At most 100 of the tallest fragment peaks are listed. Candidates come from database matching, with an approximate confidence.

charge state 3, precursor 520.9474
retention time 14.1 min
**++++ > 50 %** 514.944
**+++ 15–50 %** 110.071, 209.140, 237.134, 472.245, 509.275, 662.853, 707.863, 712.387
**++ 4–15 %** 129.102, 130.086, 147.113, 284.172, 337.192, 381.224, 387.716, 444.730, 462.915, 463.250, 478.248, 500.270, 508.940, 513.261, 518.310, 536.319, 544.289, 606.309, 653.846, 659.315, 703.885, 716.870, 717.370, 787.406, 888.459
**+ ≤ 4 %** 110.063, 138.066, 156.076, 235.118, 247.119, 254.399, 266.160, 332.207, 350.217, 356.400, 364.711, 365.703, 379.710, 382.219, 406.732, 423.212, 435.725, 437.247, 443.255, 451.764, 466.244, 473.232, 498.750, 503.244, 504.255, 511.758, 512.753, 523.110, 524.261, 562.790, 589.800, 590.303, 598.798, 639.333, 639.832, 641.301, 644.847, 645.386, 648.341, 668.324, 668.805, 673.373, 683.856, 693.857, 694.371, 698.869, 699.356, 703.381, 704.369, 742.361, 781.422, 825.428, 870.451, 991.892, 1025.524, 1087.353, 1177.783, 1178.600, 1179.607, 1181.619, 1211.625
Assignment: HVISVHTKDYPHK - near certain
Bond coverage: 12 of 12 | Measured neutral mass: 1559.820 Da | Order not shown by the fragments: none
Assignments: 110.07 immonium H, 129.10 y1-H2O, 130.09 y1-NH3, 147.11 y1, 209.14 a2, 235.12 int(PH), 237.13 b2, 266.16 y2-H2O, 284.17 y2, 332.21 b3-H2O, 337.19 b6(2+), 350.22 b3, 381.22 y3, 387.72 b7(2+), 435.73 y7-H2O(2+), 437.25 b4, 443.26 b8-NH3(2+), 444.73 y7(2+), 451.76 b8(2+), 500.27 b9-H2O(2+), 504.26 y8-H2O(2+), 509.28 b9(2+), 513.26 y8(2+), 514.94 prec-H2O(3+), 518.31 b5-H2O, 536.32 b5, 544.29 y4, 562.79 y9(2+), 606.31 y10(2+), 639.33 b11(2+), 639.83 b11(2+) isotope, 641.30 y5-H2O, 645.39 a6, 653.85 y11-H2O(2+), 659.32 y5, 662.85 y11(2+), 673.37 b6, 698.87 b12-H2O(2+), 699.36 b12-NH3(2+), 703.38 y12-H2O(2+), 703.89 y12-NH3(2+), 707.86 b12(2+), 712.39 y12(2+), 787.41 y6, 870.45 y7-H2O, 888.46 y7, 1025.52 y8, 1211.63 y10

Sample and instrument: Experimental condition: run type: standard. Precursor fragmentation: HCD. Material: synthetic peptides.